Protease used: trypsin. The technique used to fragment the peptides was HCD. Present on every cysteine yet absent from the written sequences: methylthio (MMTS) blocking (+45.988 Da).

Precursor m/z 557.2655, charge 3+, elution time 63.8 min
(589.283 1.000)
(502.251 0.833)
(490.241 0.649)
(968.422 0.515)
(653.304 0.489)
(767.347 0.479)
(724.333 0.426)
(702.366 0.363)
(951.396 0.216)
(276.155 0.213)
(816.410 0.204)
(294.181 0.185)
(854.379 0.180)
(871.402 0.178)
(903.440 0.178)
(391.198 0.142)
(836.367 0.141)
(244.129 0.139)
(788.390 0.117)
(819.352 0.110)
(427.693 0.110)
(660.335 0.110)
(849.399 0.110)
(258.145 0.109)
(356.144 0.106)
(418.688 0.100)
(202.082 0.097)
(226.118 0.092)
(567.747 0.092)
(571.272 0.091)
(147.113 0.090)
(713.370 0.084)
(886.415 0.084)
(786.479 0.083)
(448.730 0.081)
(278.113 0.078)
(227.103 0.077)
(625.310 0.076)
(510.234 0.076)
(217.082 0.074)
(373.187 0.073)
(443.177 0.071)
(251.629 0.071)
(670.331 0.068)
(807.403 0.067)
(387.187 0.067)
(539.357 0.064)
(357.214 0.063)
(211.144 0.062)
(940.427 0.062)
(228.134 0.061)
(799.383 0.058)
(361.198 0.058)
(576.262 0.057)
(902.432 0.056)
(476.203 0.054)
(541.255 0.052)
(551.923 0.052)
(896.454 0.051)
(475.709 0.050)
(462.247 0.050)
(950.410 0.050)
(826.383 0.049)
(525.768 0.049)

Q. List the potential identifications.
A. RFGEYNSNISPEEK (prob. 99%)

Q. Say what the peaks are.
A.
y1	147.113
NS internal	202.082
PE internal	227.103
NI internal	228.134
y4++	251.629
y2-H2O	258.145
y2	276.155
YN internal	278.113
PEE internal	356.144
b3	361.198
y3-H2O	387.187
b7-H2O++	418.688
b7++	427.693
SPEE internal	443.177
a4	462.247
b8-H2O++	475.709
b8-NH3++	476.203
b4	490.241
y4	502.251
b9++	541.255
y5-H2O	571.272
b10-NH3++	576.262
y5	589.283
a5	625.310
b5	653.304
y6	702.366
b6	767.347
y7-NH3	799.383
y7	816.410
a7	826.383
b7-H2O	836.367
b7	854.379
y8-NH3	886.415
y8	903.440
a8	940.427
b8-H2O	950.410
b8-NH3	951.396
b8	968.422

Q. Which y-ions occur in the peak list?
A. y1, y2, y4, y5, y6, y7 and y8.

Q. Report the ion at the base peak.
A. m/z 589.283: y5, the last 5 residues (SPEEK), charge 1+.

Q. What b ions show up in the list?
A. b3, b4, b5, b6, b7, b8 and b9.

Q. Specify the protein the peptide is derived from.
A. Nucleolar protein 14 (Nop14, Q8R3N1), residues 87 to 100.